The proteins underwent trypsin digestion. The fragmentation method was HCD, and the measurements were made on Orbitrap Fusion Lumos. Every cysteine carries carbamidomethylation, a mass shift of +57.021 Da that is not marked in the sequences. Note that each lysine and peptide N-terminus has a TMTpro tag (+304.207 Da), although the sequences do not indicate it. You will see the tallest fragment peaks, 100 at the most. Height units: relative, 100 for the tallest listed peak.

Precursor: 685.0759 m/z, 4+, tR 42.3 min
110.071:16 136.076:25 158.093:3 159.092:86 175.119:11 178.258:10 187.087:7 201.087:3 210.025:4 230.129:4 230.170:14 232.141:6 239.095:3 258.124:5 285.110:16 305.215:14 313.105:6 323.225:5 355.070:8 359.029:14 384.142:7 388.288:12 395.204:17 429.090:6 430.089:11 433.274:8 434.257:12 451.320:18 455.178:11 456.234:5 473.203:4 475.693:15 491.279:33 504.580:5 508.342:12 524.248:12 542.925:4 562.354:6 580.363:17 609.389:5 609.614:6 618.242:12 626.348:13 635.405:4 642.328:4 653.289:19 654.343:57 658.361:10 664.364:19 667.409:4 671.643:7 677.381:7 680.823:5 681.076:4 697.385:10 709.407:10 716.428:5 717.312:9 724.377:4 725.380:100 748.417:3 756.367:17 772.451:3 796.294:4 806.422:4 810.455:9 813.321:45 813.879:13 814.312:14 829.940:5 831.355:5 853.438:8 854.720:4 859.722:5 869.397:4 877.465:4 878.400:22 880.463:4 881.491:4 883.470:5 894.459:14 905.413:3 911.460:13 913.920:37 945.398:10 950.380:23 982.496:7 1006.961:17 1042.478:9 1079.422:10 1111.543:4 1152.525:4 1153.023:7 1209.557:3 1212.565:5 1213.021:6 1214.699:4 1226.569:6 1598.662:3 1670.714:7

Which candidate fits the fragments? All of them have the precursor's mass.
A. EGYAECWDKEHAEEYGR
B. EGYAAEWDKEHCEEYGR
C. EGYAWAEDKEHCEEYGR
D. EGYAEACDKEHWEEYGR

C; EGYAWAEDKEHCEEYGR.

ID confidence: high
Labelled peaks:
175.119  y1
232.141  y2
395.204  y3
524.248  y4
653.289  y5
813.321  y6
950.380  y7
475.693  y7++
1079.422  y8
756.367  y9++
504.580  y9+++
813.879  y10++
542.925  y10+++
878.400  y11++
913.920  y12++
609.614  y12+++
1006.961  y13++
671.643  y13+++
1042.478  y14++
1152.525  y16++
434.257  b1
491.279  b2
654.343  b3
725.380  b4
911.460  b5
982.496  b6
1111.543  b7
1226.569  b8
829.940  b9++
894.459  b10++
642.328  b11+++
158.093  y1-NH3
796.294  y6-NH3
869.397  y11-H2O++
905.413  y12-NH3++
626.348  a3
697.385  a4
883.470  a5
680.823  p-NH3++++
201.087  internal AE
230.129  internal AW-CO
258.124  internal AW
562.354  internal KE
677.381  internal EDK
748.417  internal AEDK
806.422  internal EDKE
110.071  immonium H
136.076  immonium Y
159.092  immonium W
305.215  whole tag
681.076  p-NH3++++ isotope
1153.023  y16++ isotope